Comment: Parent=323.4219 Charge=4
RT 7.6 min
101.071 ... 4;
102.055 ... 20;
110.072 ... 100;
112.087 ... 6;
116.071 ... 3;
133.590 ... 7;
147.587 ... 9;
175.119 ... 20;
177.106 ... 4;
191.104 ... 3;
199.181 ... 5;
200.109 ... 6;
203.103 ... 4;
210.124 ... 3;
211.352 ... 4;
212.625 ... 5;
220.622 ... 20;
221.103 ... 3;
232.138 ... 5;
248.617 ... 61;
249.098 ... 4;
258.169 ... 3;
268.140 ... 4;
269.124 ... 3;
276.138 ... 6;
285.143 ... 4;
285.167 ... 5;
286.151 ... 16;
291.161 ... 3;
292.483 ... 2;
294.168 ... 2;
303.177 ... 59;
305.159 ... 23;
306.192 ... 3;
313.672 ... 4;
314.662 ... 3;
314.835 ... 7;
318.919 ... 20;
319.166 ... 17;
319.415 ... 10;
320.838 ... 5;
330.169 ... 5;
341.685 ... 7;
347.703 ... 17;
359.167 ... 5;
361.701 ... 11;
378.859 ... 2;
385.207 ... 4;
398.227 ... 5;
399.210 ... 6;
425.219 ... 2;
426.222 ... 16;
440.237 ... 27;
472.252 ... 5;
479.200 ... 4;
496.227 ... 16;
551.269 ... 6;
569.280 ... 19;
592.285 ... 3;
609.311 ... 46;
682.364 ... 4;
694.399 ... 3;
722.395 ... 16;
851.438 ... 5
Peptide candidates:
1. HRSDLIEHQR, probability 99%
Modified residues: none
Chemical formula: C53H87N21O17
Monoisotopic mass: 1289.6589 Da
Cleavages seen: 9 of 9
Source protein: Zinc finger protein 623 (ZNF623, O75123)
Location: 302-311
Species: Homo sapiens
Precursor neutral mass: 1289.658 Da
Interpreted peaks: immonium Q at 101.071, immonium E at 102.055, immonium H at 110.072, immonium R-NH3 at 112.087, b2++ at 147.587, y1 at 175.119, b3++ at 191.104, y3++ at 220.622, b4++ at 248.617, y4-H2O++ at 276.138, y4++ at 285.143, y2-H2O at 285.167, y2-NH3 at 286.151, b2 at 294.168, y2 at 303.177, b5++ at 305.159, prec-H2O++++ at 318.919, prec-NH3++++ at 319.166, prec-NH3++++ isotope at 319.415, b8+++ at 330.169, y5++ at 341.685, int(RSD) at 359.167, b6++ at 361.701, y9+++ at 385.207, y6++ at 398.227, b7++ at 426.222, y3 at 440.237, int(RSDL) at 472.252, b4-NH3 at 479.200, b4 at 496.227, y4-H2O at 551.269, y4 at 569.280, b5-NH3 at 592.285, b5 at 609.311, y5 at 682.364, a6 at 694.399, b6 at 722.395, b7 at 851.438

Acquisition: Sample: Homo sapiens. Sample details: strain: U2OS; material: cells; method: Q Exactive HF; fraction: F2. Digest: trypsin. Fragmentation by HCD.